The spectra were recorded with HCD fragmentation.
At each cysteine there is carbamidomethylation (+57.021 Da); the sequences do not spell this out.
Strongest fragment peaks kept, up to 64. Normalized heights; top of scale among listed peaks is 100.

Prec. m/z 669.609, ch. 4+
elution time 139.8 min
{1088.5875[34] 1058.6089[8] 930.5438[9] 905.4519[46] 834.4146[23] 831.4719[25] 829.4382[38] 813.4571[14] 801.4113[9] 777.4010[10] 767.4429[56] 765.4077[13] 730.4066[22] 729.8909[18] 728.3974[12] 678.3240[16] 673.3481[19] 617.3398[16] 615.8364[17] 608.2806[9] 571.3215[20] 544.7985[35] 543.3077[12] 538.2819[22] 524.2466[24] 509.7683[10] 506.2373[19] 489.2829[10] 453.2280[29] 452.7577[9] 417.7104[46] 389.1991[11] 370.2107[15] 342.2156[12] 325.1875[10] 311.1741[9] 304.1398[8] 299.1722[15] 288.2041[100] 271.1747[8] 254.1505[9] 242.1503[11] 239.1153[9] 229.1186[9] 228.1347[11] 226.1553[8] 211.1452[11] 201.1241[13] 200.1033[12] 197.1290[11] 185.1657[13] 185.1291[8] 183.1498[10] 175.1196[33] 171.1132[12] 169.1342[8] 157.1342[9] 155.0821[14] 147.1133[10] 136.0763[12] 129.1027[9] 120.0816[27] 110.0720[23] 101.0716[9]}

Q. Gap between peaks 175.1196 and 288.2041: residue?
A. For a gap of 113.0845, the match is leucine or isoleucine (L/I), with residue mass 113.0841.

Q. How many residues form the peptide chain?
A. The peptide is 28 residues long.

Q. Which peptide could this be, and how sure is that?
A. HTSPTPGVGALGAALDAAPSHPVPADLR
Confidence in the match: high, 99%
Lower-ranked matches: none close

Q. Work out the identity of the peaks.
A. 175.12 [y1]; 288.20 [y2]; 571.32 [y5]; 767.44 [y7]; 452.76 [y8++]; 1088.59 [y10]; 544.80 [y10++]; 615.84 [y12++]; 673.35 [y13++]; 729.89 [y14++]; 765.41 [y15++]; 829.44 [y17++]; 239.12 [b2]; 524.25 [b5]; 678.32 [b7]; 389.20 [b8++]; 834.41 [b9]; 417.71 [b9++]; 905.45 [b10]; 453.23 [b10++]; 509.77 [b11++]; 538.28 [b12++]; 271.17 [y2-NH3]; 506.24 [b5-H2O]; 155.08 [PG internal]; 157.13 [AL-CO internal]; 169.13 [PV-CO internal]; 171.11 [LG internal]; 185.13 [AL internal]; 197.13 [PV internal]; 200.10 [GAA internal]; 201.12 [LD-CO internal]; 228.13 [VGA internal]; 229.12 [LD internal]; 242.15 [GAL internal]; 254.15 [PGV internal]; 299.17 [GALG internal]; 311.17 [PGVG internal]; 110.07 [imm(H)]

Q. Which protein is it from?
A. Long-chain fatty acid transport protein 5 (SLC27A5, Q9Y2P5), residues 254 to 281.

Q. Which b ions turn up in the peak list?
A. b2, b5, b7, b8, b9, b10, b11 and b12.